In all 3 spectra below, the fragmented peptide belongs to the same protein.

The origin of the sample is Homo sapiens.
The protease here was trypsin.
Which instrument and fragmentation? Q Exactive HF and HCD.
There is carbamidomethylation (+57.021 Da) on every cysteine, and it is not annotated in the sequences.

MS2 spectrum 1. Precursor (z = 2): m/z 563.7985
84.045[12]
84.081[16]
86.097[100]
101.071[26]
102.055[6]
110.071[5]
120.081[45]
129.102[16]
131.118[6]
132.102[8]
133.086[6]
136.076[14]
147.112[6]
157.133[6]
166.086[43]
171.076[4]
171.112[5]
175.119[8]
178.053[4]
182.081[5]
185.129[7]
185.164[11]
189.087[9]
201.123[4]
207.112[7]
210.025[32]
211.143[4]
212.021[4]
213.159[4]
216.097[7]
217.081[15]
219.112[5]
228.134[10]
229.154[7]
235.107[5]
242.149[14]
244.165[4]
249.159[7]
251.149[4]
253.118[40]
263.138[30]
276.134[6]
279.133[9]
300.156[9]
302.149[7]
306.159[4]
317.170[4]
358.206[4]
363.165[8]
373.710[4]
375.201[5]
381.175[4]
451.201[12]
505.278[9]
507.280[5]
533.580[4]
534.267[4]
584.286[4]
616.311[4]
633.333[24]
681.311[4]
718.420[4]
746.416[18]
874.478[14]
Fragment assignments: 166.086 (y1), 253.118 (y2), 381.175 (y3), 358.206 (b4), 505.278 (b5), 633.333 (b6), 317.170 (b6^2+), 746.416 (b7), 373.710 (b7^2+), 874.478 (b8), 235.107 (y2-18), 363.165 (y3-18), 616.311 (b6-17), 718.420 (a7), 216.097 (int(QS)), 219.112 (int(AF)), 242.149 (int(QI)), 276.134 (int(FQ)), 84.045 (Q-17 immonium), 84.081 (K-17 immonium), 86.097 (L/I immonium), 101.071 (Q immonium), 120.081 (F immonium)
Putative peptide: KSAAFQIQSF
Confidence: 99%

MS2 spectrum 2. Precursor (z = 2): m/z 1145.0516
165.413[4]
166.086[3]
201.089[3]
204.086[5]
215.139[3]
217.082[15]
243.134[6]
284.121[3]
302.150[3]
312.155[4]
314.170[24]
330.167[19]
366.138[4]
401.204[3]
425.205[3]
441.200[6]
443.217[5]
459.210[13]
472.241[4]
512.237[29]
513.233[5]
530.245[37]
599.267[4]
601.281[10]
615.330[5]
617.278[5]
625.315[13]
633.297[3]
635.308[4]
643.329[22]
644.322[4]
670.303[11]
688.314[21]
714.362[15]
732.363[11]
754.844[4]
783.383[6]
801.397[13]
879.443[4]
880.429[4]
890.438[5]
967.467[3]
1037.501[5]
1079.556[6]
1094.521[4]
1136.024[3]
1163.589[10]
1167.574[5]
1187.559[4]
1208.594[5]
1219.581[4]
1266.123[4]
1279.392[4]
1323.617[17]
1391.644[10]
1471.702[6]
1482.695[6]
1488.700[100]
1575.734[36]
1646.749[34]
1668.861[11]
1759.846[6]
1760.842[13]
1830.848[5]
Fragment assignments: 166.086 (y1), 1094.521 (y9), 1391.644 (y12), 1488.700 (y13), 1575.734 (y14), 1646.749 (y15), 1759.846 (y16), 880.429 (y16^2+), 217.082 (b2), 330.167 (b3), 459.210 (b4), 530.245 (b5), 643.329 (b6), 714.362 (b7), 801.397 (b8), 312.155 (b3-18), 441.200 (b4-18), 512.237 (b5-18), 625.315 (b6-18), 783.383 (b8-18), 615.330 (a6), 201.089 (int(EA)), 215.139 (int(EL-28)), 243.134 (int(EL)), 314.170 (int(LEA)), 633.297 (int(PPAETH))
Putative peptide: SELEAIASPPAETHVFTVEDF
Confidence: 99%

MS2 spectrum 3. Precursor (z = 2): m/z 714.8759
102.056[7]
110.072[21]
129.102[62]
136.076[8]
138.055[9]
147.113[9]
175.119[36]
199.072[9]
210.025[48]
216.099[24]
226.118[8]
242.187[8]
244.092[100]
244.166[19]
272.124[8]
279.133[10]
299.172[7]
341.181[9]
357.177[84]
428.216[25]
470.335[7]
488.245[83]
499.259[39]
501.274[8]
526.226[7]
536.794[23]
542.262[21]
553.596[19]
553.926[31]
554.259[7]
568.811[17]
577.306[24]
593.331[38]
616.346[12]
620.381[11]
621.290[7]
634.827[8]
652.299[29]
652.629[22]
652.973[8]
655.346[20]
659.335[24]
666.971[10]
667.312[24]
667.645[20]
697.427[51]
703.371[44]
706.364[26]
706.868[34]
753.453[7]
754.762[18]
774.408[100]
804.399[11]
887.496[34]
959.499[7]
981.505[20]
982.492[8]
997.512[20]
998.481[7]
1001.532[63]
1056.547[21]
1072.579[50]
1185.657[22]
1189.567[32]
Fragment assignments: 175.119 (y1), 488.245 (y4), 616.346 (y5), 703.371 (y6), 774.408 (y7), 887.496 (y8), 1001.532 (y9), 501.274 (y9^2+), 1072.579 (y10), 536.794 (y10^2+), 1185.657 (y11), 593.331 (y11^2+), 244.092 (b2), 357.177 (b3), 428.216 (b4), 542.262 (b5), 655.346 (b6), 216.099 (a2), 706.364 (precursor-17^2+), 299.172 (int(LAN)), 102.056 (E immonium), 706.868 (precursor-17^2+ isotope)
Putative peptide: NELANIASKPSER
Confidence: 99%

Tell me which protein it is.
Collagen alpha-1(XII) chain (COL12A1, Q99715).